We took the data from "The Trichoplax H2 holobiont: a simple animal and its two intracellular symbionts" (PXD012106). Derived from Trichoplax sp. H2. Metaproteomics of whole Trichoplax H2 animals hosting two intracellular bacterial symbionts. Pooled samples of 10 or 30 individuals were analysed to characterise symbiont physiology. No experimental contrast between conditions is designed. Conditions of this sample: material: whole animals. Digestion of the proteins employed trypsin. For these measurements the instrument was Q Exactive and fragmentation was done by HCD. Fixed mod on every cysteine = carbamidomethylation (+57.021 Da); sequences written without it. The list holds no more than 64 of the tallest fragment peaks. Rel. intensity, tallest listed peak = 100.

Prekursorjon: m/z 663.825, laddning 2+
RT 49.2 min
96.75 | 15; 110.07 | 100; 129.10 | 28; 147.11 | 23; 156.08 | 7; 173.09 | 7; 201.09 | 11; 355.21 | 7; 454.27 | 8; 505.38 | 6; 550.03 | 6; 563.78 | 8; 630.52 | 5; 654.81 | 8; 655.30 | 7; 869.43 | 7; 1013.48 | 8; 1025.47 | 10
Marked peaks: 147.11 -> y1+ | 355.21 -> y3+ | 454.27 -> y4+ | 869.43 -> y7+ | 1013.48 -> y9+ | 563.78 -> y10++ | 201.09 -> b2+ | 129.10 -> y1-H2O+ | 1025.47 -> b10-H2O+ | 173.09 -> a2+ | 654.81 -> p-H2O++ | 655.30 -> p-NH3++ | 110.07 -> imm H
Peptide matches: {"EALGSHYDVAHK": "confident"}
Mods: none
Theoretical neutral mass: 1325.6364 Da
Matched intensity: 86%
Cleavages seen: 6 of 11
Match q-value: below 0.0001
From protein: glutathione transferase (TRIADDRAFT_38086, B3S535)
Residues whose order the peaks leave open: E1-A2, G4-S5, H6-D8, A10-H11